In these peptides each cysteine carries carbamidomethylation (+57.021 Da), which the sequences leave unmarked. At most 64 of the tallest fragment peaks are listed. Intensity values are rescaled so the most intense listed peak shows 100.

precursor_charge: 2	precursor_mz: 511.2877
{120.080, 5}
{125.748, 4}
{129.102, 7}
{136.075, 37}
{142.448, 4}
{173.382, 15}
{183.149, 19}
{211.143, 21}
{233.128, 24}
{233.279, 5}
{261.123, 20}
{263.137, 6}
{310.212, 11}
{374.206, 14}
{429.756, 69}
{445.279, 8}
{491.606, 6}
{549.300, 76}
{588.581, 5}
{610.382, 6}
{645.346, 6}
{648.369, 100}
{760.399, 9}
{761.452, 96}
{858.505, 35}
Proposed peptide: YPLVSSLSR (0.99)
PTMs: none
Theoretical neutral mass: 1020.5604 Da
Share of listed intensity explained: 86%
Bonds covered: 4 of 8
Organism: Ferrimicrobium acidiphilum
Order not shown by the fragments: S5-R9
Explained peaks: 136.075 imm. Y; 183.149 internal-PL-CO; 211.143 internal-PL; 233.128 a2; 261.123 b2; 310.212 internal-PLV; 374.206 b3; 429.756 y8^2; 549.300 y5; 648.369 y6; 761.452 y7; 858.505 y8

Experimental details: Species of origin: Ferrimicrobium acidiphilum DSM 19497. Sample details: strain: DSM 19497; material: cells. The peptides result from digestion with trypsin. The peptide ions were fragmented by HCD; the mass spectrometer was Orbitrap Fusion.